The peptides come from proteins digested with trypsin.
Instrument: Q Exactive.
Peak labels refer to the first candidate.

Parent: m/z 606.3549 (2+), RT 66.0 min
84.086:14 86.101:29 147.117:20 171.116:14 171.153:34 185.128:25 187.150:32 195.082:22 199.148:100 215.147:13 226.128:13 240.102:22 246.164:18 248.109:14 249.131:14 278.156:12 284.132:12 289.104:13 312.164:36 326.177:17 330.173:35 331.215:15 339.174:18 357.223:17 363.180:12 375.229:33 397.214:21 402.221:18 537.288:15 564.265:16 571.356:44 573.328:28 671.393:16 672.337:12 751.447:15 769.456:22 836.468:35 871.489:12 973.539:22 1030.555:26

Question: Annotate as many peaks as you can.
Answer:
86.101	imm L/I
147.117	y1
187.150	a2
215.147	b2
312.164	b3-H2O
326.177	internal DLP
330.173	b3
357.223	y3-H2O
375.229	y3
571.356	y5
751.447	y7-H2O
769.456	y7

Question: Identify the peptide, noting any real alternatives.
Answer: LTDLPTPVEVK 99%

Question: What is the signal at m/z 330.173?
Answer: At m/z 330.173 the ion is b3, which denotes the first 3 residues (LTD), charge 1+.

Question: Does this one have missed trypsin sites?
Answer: It has none.

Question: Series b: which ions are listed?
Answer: b2 and b3.

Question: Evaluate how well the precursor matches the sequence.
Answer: Computed m/z 606.3477, giving +11.8 ppm error.